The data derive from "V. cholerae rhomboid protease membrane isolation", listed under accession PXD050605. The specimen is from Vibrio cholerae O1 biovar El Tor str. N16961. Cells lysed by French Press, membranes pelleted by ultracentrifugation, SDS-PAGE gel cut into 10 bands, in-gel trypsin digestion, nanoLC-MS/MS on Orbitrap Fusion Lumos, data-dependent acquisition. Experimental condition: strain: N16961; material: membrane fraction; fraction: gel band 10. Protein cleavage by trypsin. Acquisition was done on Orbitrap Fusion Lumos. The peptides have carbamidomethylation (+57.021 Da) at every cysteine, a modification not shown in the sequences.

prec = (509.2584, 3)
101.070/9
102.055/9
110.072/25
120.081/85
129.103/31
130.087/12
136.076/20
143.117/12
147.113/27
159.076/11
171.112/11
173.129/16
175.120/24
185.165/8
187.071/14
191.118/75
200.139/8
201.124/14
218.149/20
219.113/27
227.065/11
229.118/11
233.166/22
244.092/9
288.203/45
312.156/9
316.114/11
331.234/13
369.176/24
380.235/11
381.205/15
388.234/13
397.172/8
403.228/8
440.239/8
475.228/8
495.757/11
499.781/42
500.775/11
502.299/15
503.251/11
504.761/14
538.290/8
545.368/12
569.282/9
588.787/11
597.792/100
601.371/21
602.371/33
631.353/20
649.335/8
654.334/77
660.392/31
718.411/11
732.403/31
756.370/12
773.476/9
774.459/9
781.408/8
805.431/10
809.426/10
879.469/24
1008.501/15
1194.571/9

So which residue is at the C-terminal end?
Arginine, i.e. R.

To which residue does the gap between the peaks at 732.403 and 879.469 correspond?
The residue matching the gap of 147.066 is phenylalanine (F), residue mass 147.068.

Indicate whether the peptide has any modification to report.
Negative.

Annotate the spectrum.
| m/z | ion |
|---|---|
| 102.055 | immonium E |
| 120.081 | immonium F |
| 143.117 | int. IG-CO |
| 159.076 | int. GE-CO |
| 171.112 | int. IG |
| 175.120 | y1 |
| 187.071 | int. GE |
| 191.118 | a2 |
| 219.113 | b2 |
| 316.114 | int. GEE |
| 388.234 | y3 |
| 440.239 | y7++ |
| 495.757 | y8-H2O++ |
| 504.761 | y8++ |
| 569.282 | y9++ |
| 588.787 | y10-H2O++ |
| 597.792 | y10++ |
| 631.353 | y5 |
| 654.334 | y11++ |
| 732.403 | y6 |
| 879.469 | y7 |
| 1194.571 | y10 |

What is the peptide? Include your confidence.
- AFIGEEFTKDNVR	99%

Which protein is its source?
Phosphoglucomutase/phosphomannomutase, putative (VC_0611, Q9KUB2), residues 11 to 23.